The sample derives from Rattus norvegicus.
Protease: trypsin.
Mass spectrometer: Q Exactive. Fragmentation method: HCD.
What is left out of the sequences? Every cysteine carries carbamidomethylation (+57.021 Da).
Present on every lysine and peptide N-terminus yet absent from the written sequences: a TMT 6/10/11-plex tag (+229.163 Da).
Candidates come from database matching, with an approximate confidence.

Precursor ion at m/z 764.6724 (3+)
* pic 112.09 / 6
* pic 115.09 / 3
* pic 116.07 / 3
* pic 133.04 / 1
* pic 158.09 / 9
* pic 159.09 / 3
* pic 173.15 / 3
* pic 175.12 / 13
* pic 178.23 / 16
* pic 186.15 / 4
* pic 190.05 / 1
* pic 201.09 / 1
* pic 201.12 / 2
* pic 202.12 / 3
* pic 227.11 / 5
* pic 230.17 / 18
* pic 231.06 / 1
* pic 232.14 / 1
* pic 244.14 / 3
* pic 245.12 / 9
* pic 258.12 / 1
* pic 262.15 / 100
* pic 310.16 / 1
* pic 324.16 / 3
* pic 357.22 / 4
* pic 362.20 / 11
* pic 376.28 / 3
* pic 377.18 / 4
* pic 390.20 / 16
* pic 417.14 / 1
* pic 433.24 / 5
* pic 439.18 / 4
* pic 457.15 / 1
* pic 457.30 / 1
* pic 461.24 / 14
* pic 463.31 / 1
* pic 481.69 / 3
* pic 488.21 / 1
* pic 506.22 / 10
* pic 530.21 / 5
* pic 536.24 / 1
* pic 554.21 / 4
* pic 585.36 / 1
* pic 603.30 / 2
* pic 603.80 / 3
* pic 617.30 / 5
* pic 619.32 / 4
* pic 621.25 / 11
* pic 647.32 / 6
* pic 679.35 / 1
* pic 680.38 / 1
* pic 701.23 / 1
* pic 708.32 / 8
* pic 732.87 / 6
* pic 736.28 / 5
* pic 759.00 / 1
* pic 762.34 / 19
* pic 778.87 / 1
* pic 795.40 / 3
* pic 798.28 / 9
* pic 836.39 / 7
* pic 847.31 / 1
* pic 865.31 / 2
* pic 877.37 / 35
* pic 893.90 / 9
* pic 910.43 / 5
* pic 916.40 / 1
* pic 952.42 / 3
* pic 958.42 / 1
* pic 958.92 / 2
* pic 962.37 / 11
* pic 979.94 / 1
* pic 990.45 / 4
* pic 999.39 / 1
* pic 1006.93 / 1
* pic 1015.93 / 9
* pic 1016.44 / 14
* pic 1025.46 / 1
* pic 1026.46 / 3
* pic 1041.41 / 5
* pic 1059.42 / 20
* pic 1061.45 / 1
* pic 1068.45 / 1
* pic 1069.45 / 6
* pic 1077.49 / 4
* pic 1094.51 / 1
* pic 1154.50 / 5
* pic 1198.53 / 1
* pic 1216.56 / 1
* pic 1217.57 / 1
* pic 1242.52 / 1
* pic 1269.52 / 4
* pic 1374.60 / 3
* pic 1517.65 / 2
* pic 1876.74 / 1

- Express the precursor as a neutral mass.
  From (m/z − 1.00728) × 3 we get 2290.995 Da.

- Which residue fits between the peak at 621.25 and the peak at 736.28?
  Subtraction gives 115.03, which matches the residue mass of aspartate (D) (115.03).

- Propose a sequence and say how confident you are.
  CAWDDLSRPPEDDEDSR, 0.99

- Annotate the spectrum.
  262.15 y2 | 877.37 b5 | 1059.42 y9 | 762.34 b4 | 230.17 cleaved tag | 390.20 b1 | 1016.44 b15++ 13C | 461.24 b2 | 175.12 y1 | 621.25 y5 | 362.20 a1 | 962.37 y8 | 506.22 y4 | 1015.93 b15++ | 245.12 y2-NH3 | 158.09 y1-NH3 | 893.90 b13++ | 708.32 y12++ | 836.39 b12++ | 112.09 Imm-R-NH3 | 647.32 b3 | 530.21 y9++ | 617.30 b8++ | 1041.41 y9-H2O | 433.24 a2 | 736.28 y6 | 990.45 b6 | 377.18 y3 | 1077.49 b7 | 439.18 int PPED | 357.22 int LSR | 554.21 int PPEDD | 619.32 a3 | 244.14 y2-H2O | 159.09 Imm-W | 481.69 y8++ | 201.12 int LS | 958.92 b14++ 13C | 865.31 y7 | 1006.93 b15-H2O++ | 1217.57 b8-NH3 13C | 778.87 b11++ | 958.42 b14++ | 1216.56 b8-NH3 | 231.06 int DD | 258.12 int AW | 417.14 int WDD | 916.40 y15++ | 701.23 int PEDDED | 133.04 Imm-C(cam) | 488.21 y4-H2O | 457.15 int PEDD